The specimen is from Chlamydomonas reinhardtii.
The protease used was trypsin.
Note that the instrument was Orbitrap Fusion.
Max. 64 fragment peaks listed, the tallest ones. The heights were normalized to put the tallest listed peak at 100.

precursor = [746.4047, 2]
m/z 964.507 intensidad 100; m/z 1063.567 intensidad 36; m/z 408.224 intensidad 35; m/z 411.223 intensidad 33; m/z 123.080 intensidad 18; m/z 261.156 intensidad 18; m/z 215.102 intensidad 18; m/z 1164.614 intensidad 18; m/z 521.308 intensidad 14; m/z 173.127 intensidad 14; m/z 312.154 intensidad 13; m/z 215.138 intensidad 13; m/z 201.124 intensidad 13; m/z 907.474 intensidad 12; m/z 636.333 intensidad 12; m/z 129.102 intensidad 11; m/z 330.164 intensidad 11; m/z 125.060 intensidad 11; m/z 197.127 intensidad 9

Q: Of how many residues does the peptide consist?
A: Number of residues: 15.

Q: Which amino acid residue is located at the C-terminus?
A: Lysine (K)

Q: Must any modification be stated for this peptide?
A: No, there is none to report.

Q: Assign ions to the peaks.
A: 261.156 -> y3 | 408.224 -> y4 | 521.308 -> y5 | 636.333 -> y6 | 964.507 -> y10 | 1063.567 -> y11 | 1164.614 -> y12 | 215.102 -> b2 | 129.102 -> y1-H2O | 411.223 -> b4-H2O | 173.127 -> internal TV-CO | 197.127 -> internal IT-H2O | 201.124 -> internal TV | 215.138 -> internal IT | 312.154 -> internal DIT-H2O | 330.164 -> internal DIT

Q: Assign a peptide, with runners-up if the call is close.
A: VDITVGSALDIFGGK, 99%